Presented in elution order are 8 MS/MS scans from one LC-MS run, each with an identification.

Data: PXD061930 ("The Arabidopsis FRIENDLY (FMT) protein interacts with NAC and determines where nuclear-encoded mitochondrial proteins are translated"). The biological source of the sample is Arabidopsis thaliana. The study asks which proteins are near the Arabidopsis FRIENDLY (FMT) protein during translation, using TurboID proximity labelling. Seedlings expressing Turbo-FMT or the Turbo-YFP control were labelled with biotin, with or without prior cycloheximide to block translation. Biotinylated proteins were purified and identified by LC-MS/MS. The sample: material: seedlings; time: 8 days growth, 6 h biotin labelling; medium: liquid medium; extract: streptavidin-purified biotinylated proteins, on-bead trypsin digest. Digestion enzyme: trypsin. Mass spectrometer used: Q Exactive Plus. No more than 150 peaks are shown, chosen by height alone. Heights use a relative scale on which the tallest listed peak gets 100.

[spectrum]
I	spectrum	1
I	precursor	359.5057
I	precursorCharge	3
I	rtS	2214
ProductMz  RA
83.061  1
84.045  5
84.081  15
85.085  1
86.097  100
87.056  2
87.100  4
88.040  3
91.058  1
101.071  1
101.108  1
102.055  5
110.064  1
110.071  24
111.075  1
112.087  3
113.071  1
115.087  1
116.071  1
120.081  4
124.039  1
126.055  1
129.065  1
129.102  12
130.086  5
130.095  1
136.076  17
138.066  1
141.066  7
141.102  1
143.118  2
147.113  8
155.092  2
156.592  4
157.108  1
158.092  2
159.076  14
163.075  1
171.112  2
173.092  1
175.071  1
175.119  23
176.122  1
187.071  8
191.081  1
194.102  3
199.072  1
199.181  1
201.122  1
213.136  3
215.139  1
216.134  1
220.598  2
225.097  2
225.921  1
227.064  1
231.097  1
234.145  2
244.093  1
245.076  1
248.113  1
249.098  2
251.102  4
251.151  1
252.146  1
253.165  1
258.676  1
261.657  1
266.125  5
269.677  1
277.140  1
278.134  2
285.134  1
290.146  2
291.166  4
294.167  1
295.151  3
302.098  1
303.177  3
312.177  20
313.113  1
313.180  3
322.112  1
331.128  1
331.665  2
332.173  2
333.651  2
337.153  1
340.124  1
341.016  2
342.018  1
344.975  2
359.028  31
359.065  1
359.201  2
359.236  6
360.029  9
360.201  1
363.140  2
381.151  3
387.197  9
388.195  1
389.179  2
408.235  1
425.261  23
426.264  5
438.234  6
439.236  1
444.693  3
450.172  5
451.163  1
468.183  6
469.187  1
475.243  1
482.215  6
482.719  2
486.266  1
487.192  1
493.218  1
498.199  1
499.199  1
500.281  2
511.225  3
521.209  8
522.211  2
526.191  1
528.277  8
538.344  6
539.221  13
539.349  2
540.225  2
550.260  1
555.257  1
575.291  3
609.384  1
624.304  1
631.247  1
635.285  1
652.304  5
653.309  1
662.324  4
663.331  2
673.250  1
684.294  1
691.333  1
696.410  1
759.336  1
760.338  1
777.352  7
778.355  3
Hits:
1) LGEDSHFGSK (0.99)
Ion assignments: y1 (147.113); y2 (234.145); y3 (291.166); y4 (438.234); y5 (575.291); y6 (662.324); y6++ (331.665); y7 (777.352); y7++ (389.179); y9++ (482.215); b2 (171.112); y1-H2O (129.102); y1-NH3 (130.086); y2-H2O (216.134); y7-H2O (759.336); y8-H2O++ (444.693); a2 (143.118); internal GED (302.098); internal DSH-H2O (322.112); internal DSH (340.124); internal DSHF (487.192); imm E-H2O (84.045); imm K-NH3 (84.081); imm L/I (86.097); imm D (88.040); imm K (101.108); imm E (102.055); imm H (110.071); imm F (120.081); imm K-NH3 M+1 (85.085); imm L/I M+1 (87.100); imm H M+1 (111.075); y4 M+1 (439.236); y9++ M+1 (482.719); y6 M+1 (663.331); y7-H2O M+1 (760.338); y7 M+1 (778.355)
Another precursor seems to contribute: HQDSALIHR (3+), giving y1 (175.119); b2 (266.125); y2 (312.177); b3 (381.151); y3 (425.261); b4 (468.183); y4 (538.344); b5 (539.221); y5 (609.384); b6 (652.304); y6 (696.410)

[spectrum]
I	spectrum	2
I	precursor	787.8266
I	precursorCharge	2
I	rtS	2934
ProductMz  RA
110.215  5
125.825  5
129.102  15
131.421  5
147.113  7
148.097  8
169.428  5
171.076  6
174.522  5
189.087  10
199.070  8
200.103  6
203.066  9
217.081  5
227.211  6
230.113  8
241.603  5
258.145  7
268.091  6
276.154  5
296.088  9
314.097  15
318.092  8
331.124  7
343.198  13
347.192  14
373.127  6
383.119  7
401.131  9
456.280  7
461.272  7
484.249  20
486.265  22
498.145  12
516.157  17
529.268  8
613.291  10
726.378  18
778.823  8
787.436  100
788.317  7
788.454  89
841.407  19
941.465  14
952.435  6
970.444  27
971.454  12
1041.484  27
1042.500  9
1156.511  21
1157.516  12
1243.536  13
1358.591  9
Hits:
1) ESDSDAEDLEHAEK (0.99)
Ion assignments: y1 (147.113); y2 (276.154); y3 (347.192); y4 (484.249); y5 (613.291); y6 (726.378); y7 (841.407); y8 (970.444); y9 (1041.484); y10 (1156.511); y11 (1243.536); y12 (1358.591); b2 (217.081); y1-H2O (129.102); y2-H2O (258.145); y8-H2O (952.435); b2-H2O (199.070); b3-H2O (314.097); b4-H2O (401.131); b5-H2O (516.157); a2 (189.087); prec-H2O++ (778.823); internal SD (203.066); internal DSD (318.092); y8 M+1 (971.454); y10 M+1 (1157.516)

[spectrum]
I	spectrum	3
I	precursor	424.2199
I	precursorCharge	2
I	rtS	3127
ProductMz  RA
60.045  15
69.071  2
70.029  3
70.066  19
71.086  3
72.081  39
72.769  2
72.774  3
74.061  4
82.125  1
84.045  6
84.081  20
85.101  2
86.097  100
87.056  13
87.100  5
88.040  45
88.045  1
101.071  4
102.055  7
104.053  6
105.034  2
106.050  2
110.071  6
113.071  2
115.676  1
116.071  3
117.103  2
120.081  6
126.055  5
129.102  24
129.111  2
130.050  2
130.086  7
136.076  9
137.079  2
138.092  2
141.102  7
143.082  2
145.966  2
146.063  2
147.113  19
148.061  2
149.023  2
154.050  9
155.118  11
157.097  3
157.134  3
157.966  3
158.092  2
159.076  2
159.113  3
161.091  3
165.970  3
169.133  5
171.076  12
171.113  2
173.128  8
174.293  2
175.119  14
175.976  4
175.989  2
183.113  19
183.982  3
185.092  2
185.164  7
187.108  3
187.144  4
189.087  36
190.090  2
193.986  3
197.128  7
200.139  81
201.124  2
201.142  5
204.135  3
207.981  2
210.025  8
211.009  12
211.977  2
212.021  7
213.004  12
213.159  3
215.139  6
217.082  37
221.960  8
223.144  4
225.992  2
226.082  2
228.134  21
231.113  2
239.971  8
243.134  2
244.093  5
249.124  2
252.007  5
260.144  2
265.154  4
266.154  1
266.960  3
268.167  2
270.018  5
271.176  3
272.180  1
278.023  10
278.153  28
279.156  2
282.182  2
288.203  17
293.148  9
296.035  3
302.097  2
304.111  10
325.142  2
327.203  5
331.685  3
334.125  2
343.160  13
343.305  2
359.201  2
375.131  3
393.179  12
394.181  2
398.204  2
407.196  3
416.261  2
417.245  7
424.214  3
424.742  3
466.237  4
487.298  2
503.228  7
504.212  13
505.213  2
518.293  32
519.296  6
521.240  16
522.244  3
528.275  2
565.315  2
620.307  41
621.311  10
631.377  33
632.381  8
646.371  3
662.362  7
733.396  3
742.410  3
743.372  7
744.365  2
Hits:
1) NLVQDMK (0.99)
Ion assignments: y1 (147.113); y2 (278.153); y3 (393.179); y4 (521.240); y5 (620.307); y6 (733.396); b2 (228.134); b3 (327.203); y1-H2O (129.102); y1-NH3 (130.086); y2-H2O (260.144); y4-H2O (503.228); y4-NH3 (504.212); a1 (87.056); a2 (200.139); internal VQD (343.160); internal QDM (375.131); imm V (72.081); imm Q-NH3 (84.045); imm K-NH3 (84.081); imm L/I (86.097); imm D (88.040); imm Q (101.071); imm M (104.053); imm L/I M+1 (87.100); a2 M+1 (201.142); y2 M+1 (279.156); y3 M+1 (394.181); y4-NH3 M+1 (505.213); y4 M+1 (522.244); y5 M+1 (621.311)

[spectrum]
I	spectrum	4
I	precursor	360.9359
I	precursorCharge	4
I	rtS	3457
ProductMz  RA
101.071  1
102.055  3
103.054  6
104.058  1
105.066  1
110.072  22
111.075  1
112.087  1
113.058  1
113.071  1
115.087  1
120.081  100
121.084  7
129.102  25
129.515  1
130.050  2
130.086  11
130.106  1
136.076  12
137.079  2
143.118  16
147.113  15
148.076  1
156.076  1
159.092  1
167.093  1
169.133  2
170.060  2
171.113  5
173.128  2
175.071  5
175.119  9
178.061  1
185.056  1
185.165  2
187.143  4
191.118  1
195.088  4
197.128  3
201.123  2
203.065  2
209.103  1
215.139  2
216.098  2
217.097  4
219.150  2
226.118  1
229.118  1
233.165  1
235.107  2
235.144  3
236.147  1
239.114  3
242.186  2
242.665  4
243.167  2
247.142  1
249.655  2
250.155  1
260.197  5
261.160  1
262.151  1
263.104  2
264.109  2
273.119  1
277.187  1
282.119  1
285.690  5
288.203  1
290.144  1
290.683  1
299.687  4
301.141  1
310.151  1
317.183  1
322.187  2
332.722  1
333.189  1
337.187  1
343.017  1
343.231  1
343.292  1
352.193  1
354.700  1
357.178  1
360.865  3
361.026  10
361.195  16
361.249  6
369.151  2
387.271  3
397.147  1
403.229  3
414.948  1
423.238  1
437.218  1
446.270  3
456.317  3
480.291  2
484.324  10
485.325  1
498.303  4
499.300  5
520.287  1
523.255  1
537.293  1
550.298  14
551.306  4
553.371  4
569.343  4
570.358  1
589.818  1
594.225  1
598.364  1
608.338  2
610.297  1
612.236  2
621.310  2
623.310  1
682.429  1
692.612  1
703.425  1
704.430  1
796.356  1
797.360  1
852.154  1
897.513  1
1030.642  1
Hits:
1) FDSGHSQLAHTLK (0.99)
Ion assignments: y1 (147.113); y2 (260.197); y4 (498.303); y4++ (249.655); y5 (569.343); y6 (682.429); y8 (897.513); y11++ (589.818); b2 (263.104); y1-H2O (129.102); y1-NH3 (130.086); y2-H2O (242.186); y3-H2O (343.231); y4-H2O (480.291); y10-H2O++ (537.293); a2 (235.107); internal GH-CO (167.093); internal DS-CO (175.071); internal DS-H2O (185.056); internal TL-CO (187.143); internal GH (195.088); internal TL-H2O (197.128); internal DS (203.065); internal AH (209.103); internal TL (215.139); internal SQ (216.098); internal HT (239.114); internal SGH-H2O (264.109); internal SGH (282.119); internal AHT (310.151); internal LAH (322.187); internal SGHS (369.151); internal DSGH (397.147); internal LAHT (423.238); imm Q (101.071); imm H (110.072); imm F (120.081); imm H M+1 (111.075); imm F M+1 (121.084)

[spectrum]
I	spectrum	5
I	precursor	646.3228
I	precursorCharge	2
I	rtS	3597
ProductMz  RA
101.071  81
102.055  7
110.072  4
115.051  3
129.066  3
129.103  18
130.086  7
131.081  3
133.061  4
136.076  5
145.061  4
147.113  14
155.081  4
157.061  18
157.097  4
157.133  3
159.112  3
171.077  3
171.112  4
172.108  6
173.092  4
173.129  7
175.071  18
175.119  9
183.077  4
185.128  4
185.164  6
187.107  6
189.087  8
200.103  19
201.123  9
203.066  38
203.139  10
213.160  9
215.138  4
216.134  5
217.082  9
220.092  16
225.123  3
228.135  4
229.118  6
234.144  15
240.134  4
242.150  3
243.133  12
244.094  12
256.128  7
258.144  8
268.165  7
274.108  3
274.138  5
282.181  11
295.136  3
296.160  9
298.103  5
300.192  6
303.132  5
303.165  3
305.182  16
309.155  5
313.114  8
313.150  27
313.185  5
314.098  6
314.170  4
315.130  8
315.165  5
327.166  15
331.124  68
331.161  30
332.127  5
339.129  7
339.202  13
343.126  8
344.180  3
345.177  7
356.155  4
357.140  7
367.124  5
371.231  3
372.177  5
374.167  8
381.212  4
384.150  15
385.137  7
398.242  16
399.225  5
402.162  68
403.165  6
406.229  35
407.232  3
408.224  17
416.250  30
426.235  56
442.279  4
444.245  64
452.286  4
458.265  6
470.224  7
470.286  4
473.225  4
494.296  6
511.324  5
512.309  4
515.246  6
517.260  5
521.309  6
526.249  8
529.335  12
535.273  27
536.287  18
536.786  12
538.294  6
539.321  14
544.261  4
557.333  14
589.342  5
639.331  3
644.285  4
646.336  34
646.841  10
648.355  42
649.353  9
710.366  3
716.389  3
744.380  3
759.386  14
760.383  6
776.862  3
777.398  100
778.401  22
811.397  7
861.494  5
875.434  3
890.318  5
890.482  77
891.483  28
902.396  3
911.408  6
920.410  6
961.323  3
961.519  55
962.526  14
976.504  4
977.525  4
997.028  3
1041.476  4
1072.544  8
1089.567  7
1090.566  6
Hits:
1) SDQAIEIETASK (0.99)
Ion assignments: y1 (147.113); y2 (234.144); y3 (305.182); y4 (406.229); y5 (535.273); y6 (648.355); y7 (777.398); y8 (890.482); y9 (961.519); b2 (203.066); b3 (331.124); b4 (402.162); b5 (515.246); b6 (644.285); y1-H2O (129.103); y1-NH3 (130.086); y2-H2O (216.134); y5-H2O (517.260); y7-H2O (759.386); y10-NH3 (1072.544); y10-H2O++ (536.287); b3-H2O (313.114); b3-NH3 (314.098); b4-H2O (384.150); b4-NH3 (385.137); b10-NH3 (1041.476); a2 (175.071); a3 (303.132); a4 (374.167); internal TA-H2O (155.081); internal AI-CO (157.133); internal QA-CO (172.108); internal TA (173.092); internal AI (185.128); internal QA (200.103); internal IE-CO (215.138); internal IE-H2O (225.123); internal IE (243.133); internal DQ (244.094); internal AIE-H2O (296.160); internal QAI (313.185); internal AIE (314.170); internal DQA (315.130); internal IET (344.180); internal EIE (372.177); internal EIET (473.225); imm Q (101.071); imm E (102.055); b3 M+1 (332.127); b4 M+1 (403.165); y4 M+1 (407.232); y10-H2O++ M+1 (536.786); y6 M+1 (649.353); y7-H2O M+1 (760.383); y7 M+1 (778.401); y8 M+1 (891.483); y9 M+1 (962.526)

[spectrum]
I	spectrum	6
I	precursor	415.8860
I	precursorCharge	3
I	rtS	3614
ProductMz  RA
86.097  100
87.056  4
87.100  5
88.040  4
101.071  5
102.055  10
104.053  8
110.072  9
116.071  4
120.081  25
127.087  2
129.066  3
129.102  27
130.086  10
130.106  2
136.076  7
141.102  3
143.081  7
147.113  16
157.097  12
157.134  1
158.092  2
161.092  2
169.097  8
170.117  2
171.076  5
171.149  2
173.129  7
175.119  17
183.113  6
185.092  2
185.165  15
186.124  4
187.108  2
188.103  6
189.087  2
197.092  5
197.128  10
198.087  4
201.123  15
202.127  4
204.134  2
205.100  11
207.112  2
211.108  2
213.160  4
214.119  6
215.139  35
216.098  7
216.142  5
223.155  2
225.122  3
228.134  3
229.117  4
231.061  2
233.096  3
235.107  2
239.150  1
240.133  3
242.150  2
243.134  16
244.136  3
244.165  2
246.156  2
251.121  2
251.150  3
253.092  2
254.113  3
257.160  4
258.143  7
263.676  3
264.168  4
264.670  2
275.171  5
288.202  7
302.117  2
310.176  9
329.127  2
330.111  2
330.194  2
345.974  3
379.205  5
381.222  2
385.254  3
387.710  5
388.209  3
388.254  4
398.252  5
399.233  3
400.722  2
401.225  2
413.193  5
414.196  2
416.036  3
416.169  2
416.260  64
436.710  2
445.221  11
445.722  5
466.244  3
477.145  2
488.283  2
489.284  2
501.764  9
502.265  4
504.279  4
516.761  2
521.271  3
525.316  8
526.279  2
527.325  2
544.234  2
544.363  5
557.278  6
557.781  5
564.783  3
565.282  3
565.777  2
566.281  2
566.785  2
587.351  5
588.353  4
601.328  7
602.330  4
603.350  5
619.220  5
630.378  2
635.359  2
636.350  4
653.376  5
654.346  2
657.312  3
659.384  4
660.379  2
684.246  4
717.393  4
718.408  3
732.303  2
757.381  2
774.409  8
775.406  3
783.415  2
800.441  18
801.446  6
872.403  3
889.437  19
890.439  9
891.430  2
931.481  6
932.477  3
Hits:
1) VNTMFQHIQK (0.99)
Ion assignments: y1 (147.113); y2 (275.171); y3 (388.254); y4 (525.316); y5 (653.376); y6 (800.441); y6++ (400.722); y7 (931.481); y7++ (466.244); y8++ (516.761); b2 (214.119); y1-H2O (129.102); y1-NH3 (130.086); y2-H2O (257.160); y2-NH3 (258.143); y5-NH3 (636.350); y6-NH3 (783.415); y9-H2O++ (564.783); y9-NH3++ (565.282); b2-NH3 (197.092); a2 (186.124); internal FQH (413.193); internal FQHI (526.279); internal MFQH (544.234); imm L/I (86.097); imm N (87.056); imm Q (101.071); imm M (104.053); imm H (110.072); imm F (120.081); imm L/I M+1 (87.100); y1-H2O M+1 (130.106); y6++ M+1 (401.225); internal FQH M+1 (414.196); y6 M+1 (801.446); y7 M+1 (932.477)

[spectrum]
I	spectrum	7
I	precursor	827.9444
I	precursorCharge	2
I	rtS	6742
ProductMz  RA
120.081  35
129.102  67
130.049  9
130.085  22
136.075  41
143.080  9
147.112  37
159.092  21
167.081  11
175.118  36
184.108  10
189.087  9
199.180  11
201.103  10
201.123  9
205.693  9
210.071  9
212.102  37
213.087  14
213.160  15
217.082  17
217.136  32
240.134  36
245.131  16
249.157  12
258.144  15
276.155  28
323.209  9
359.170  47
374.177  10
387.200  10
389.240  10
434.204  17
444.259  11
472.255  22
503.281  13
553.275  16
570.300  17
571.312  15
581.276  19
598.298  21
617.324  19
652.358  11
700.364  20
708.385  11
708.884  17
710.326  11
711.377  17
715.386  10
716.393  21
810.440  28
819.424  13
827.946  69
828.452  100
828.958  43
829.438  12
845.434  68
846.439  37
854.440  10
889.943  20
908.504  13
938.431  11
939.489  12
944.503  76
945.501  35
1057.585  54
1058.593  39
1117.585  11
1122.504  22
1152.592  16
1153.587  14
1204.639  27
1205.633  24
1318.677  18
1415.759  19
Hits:
1) [Gln->pyro-Glu]-QKPNFLVEVNNIEK (0.99)
Ion assignments: y1 (147.112); y2 (276.155); y3 (389.240); y4 (503.281); y5 (617.324); y6 (716.393); y7 (845.434); y8 (944.503); y9 (1057.585); y10 (1204.639); y11 (1318.677); y12 (1415.759); y12++ (708.385); b2 (240.134); b5 (598.298); b6 (711.377); b7 (810.440); b8 (939.489); b10 (1152.592); y1-H2O (129.102); y1-NH3 (130.085); y2-H2O (258.144); b4-NH3 (434.204); b5-NH3 (581.276); a5 (570.300); prec-NH3++ (819.424); prec++ (827.946); internal PN-CO (184.108); internal PN (212.102); internal LV (213.160); internal PNF (359.170); internal PNFL (472.255); internal PNFLVE (700.364); imm F (120.081); y12++ M+1 (708.884); prec++ M+1 (828.452); prec++ M+2 (828.958); y7 M+1 (846.439); y8 M+1 (945.501); y9 M+1 (1058.593); b10 M+1 (1153.587); y10 M+1 (1205.633)

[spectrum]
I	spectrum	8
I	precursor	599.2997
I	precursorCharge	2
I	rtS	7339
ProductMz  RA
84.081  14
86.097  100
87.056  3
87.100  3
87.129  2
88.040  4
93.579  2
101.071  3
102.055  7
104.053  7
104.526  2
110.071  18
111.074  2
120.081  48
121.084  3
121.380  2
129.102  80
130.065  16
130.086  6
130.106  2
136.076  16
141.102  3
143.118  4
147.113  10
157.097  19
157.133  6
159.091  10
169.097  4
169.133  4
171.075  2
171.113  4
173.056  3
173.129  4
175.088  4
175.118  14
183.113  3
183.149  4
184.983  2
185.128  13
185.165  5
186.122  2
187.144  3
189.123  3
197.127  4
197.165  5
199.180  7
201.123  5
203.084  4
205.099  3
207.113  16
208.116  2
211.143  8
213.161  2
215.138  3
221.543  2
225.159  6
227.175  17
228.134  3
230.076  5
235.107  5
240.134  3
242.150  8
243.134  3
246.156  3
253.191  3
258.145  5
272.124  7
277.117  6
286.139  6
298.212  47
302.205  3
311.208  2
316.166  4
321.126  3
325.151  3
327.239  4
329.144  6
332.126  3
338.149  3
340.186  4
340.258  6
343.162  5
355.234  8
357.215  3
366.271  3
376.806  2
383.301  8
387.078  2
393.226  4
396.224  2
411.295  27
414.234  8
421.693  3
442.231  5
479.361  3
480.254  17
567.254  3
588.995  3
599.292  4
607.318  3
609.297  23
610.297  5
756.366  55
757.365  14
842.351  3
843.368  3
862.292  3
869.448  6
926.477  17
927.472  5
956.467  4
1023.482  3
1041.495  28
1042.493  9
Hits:
1) GVDGLFESFAR (0.99)
Ion assignments: y1 (175.118); y2 (246.156); y3 (393.226); y4 (480.254); y5 (609.297); y6 (756.366); y7 (869.448); y8 (926.477); y9 (1041.495); b2 (157.097); b3 (272.124); b4 (329.144); b5 (442.231); b10 (1023.482); a2 (129.102); a5 (414.234); internal GL-CO (143.118); internal GL (171.113); internal DG (173.056); internal SF-CO (207.113); internal SF (235.107); internal FE (277.117); internal DGL (286.139); imm L/I (86.097); imm D (88.040); imm E (102.055); imm F (120.081); imm L/I M+1 (87.100); imm F M+1 (121.084); a2 M+1 (130.106); internal SF-CO M+1 (208.116); y5 M+1 (610.297); y6 M+1 (757.365); y9 M+1 (1042.493)